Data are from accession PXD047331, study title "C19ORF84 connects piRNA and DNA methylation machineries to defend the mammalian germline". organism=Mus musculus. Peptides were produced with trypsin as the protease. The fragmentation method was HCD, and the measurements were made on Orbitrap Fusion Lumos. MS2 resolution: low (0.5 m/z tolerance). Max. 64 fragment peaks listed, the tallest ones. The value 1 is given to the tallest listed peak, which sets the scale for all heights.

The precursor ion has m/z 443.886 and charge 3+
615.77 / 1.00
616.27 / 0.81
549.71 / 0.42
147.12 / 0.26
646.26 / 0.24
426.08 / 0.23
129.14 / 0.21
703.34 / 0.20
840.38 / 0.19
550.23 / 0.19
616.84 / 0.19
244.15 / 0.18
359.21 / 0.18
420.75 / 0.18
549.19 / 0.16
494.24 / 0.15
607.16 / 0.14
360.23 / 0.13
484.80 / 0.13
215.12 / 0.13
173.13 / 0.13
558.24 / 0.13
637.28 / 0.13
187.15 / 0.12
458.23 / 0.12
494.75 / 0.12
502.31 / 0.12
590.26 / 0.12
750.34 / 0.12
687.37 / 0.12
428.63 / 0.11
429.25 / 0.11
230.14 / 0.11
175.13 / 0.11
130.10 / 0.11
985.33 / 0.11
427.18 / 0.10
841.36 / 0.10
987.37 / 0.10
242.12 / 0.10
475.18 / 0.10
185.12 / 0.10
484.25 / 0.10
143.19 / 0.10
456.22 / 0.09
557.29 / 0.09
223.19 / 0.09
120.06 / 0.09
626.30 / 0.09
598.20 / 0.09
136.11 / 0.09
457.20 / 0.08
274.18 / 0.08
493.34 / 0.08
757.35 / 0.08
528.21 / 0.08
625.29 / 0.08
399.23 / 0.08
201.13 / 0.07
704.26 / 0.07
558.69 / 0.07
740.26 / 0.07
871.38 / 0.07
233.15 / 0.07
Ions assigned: 147.12 -> y1 +K, 360.23 -> y3 +NV, 475.18 -> y4 +D, 590.26 -> y5 +D, 703.34 -> y6 +L, 840.38 -> y7 +H, 420.75 -> y7 2+, 494.24 -> y8 2+ +F, 558.24 -> y9 2+ +Q, 615.77 -> y10 2+ +D, 215.12 -> b2 +VD, 740.26 -> b6, 129.14 -> y1-H2O, 458.23 -> y4-NH3, 187.15 -> a2, 549.71 -> y9-H2O 2+ or y9-NH3 2+, 120.06 -> imm. F, 704.26 -> y6 13C, 841.36 -> y7 13C
Proposed sequence: VDQFHLDDNVK [very strong, 99%]
Backbone bonds with an ion: 9 of 10 | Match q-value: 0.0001 | Protein: Serine/threonine-protein kinase 31 (Stk31, Q99MW1) | Observed mass: 1328.636 Da